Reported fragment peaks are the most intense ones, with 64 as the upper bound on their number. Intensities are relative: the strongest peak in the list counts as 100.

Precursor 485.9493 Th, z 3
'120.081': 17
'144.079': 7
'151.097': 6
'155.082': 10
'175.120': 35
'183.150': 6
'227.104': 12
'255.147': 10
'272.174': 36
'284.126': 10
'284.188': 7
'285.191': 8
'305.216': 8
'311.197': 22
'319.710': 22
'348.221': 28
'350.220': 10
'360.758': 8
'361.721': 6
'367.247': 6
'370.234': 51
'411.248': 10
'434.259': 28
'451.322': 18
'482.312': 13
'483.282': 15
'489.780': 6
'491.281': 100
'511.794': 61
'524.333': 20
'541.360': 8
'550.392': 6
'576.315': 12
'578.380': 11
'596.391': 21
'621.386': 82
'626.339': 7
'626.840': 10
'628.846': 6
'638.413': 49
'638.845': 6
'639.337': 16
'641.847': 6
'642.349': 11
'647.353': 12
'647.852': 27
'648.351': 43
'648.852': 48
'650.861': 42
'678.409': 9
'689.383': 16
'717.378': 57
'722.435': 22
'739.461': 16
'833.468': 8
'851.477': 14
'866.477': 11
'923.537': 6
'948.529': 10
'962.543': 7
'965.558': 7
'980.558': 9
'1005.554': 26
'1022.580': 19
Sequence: [+304.2071]-EGPETPLRPR - 0.99
Modified residues: a TMTpro tag on the N-terminus; Molecular formula: C57[13C]7H107N17[15N]2O19; Error: +6.5 ppm; Bonds covered: 7 of 9; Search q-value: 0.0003; Source protein: GAS2-like protein 1 (Gas2l1, Q8JZP9); Species: Mus musculus; Precursor neutral mass: 1454.826 Da; Residues the ladder does not order: P3-E4, L7-R8
Assigned peaks:
  175.120 y1
  272.174 y2
  541.360 y4
  638.413 y5
  319.710 y5^2
  739.461 y6
  370.234 y6^2
  965.558 y8
  483.282 y8^2
  1022.580 y9
  511.794 y9^2
  434.259 b1
  491.281 b2
  717.378 b4
  255.147 y2-NH3
  411.248 y3-NH3
  524.333 y4-NH3
  621.386 y5-NH3
  311.197 y5-NH3^2
  722.435 y6-NH3
  361.721 y6-NH3^2
  851.477 y7-NH3
  948.529 y8-NH3
  1005.554 y9-NH3
  689.383 a4
  155.082 int. GP
  227.104 int. PE
  284.126 int. GPE
  367.247 int. PLR
  305.216 tag ion

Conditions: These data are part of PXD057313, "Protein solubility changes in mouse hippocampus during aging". This sample is of Mus musculus origin. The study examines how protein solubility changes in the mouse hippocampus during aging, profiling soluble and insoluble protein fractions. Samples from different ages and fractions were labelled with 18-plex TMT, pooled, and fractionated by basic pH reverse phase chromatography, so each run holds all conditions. Conditions of this sample: run type: fraction series; material: hippocampus; fraction: 27. Digested with trypsin. The fragmentation method was HCD, and the measurements were made on Orbitrap Exploris 480.